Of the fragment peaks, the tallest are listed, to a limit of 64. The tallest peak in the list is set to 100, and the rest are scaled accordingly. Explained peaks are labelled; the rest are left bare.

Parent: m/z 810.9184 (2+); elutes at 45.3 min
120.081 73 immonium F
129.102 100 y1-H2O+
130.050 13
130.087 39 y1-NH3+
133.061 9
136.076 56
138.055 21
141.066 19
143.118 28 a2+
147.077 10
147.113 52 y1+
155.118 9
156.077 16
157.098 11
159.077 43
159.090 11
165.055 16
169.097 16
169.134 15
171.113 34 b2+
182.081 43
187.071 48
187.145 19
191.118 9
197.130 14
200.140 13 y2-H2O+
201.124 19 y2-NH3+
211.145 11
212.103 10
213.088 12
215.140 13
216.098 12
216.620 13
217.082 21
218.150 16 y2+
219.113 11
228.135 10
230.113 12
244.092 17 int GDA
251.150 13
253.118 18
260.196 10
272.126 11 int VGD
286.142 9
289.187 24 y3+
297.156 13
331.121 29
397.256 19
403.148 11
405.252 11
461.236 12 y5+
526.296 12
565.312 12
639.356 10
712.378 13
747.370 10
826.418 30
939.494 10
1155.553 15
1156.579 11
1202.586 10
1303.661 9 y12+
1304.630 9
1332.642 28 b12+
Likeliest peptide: VAFTDEERLVGDAAK
Estimated probability: 99%
PTMs: none | Elemental formula: C70H113N19O25 | Theoretical neutral mass: 1619.8155 Da | Mass error: +4.2 ppm | Bonds covered: 6 of 14 | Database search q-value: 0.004 | Measured neutral mass: 1619.822 Da | Cleavage: one end was not made by the enzyme | Order not fixed by the main ion series: V1-A2, T4-V10, G11-D12

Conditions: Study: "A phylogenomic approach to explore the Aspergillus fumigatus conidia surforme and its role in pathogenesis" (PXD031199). The sample: material: conidial surface peptides (trypsin shaving); medium: potato dextrose agar. The protease used was trypsin. The instrument used was Q Exactive HF.